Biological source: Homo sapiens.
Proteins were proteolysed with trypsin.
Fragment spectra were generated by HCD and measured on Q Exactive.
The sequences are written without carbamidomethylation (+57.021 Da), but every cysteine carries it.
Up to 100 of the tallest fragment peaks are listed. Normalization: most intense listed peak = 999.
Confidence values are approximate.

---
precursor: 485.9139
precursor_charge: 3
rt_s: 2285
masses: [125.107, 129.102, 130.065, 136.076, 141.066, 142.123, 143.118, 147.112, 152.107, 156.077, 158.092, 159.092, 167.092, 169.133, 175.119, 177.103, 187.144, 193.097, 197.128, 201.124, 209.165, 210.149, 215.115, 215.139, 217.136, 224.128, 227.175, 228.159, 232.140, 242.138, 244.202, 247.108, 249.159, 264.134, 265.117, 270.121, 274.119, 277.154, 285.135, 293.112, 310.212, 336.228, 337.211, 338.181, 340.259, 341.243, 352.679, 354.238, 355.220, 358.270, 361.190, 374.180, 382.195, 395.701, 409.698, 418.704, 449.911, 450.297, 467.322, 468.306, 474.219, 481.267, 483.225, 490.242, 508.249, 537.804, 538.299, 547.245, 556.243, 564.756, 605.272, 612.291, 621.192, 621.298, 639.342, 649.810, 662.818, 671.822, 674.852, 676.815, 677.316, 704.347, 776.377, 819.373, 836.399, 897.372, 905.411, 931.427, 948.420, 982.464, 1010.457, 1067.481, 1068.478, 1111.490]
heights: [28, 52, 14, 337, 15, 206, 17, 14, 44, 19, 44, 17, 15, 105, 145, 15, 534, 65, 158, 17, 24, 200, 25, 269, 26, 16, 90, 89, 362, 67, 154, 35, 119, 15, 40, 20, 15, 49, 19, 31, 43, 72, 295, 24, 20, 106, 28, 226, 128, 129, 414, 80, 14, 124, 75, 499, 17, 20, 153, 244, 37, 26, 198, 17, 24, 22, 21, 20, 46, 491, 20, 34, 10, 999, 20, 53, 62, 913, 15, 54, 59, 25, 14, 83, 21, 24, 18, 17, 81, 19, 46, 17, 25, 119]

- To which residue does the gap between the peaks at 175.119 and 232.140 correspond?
  The residue mass of glycine (G) is 57.021, which matches the gap of 57.021.

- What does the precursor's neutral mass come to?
  Result 1454.720 Da; calc: (m/z − 1.00728) × 3.

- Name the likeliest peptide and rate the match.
  ITLYEDRGFQ[+0.9840]GR
Conf.: high, 98%
Could also be: n/a

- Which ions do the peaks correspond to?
  Y immonium: 136.08
y(1)-17: 158.09
y(1): 175.12
a(2): 187.14
b(2)-18: 197.13
y(2)-17: 215.12
b(2): 215.14
y(2): 232.14
int(LY-28): 249.16
int(YE-28): 265.12
int(LY): 277.15
int(YE): 293.11
b(3)-18: 310.21
y(6)-17(2+): 352.68
y(7)-18(2+): 409.70
y(7)(2+): 418.70
y(8)-18(2+): 474.22
y(8)(2+): 483.23
y(4)-18: 490.24
y(4): 508.25
y(9)-17(2+): 556.24
y(9)(2+): 564.76
y(10)-18(2+): 612.29
y(10)(2+): 621.30
y(11)-18(2+): 662.82
y(11)(2+): 671.82
y(6)-17: 704.35
y(7)-17: 819.37
y(7): 836.40
y(8)-17: 948.42

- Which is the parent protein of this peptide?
  Gamma-crystallin D (CRYGD, P07320), residues 4 to 15.

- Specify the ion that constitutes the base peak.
  For m/z 621.298, the assignment is y(10)(2+): the last 10 residues (LYEDRGFQGR), charge 2+.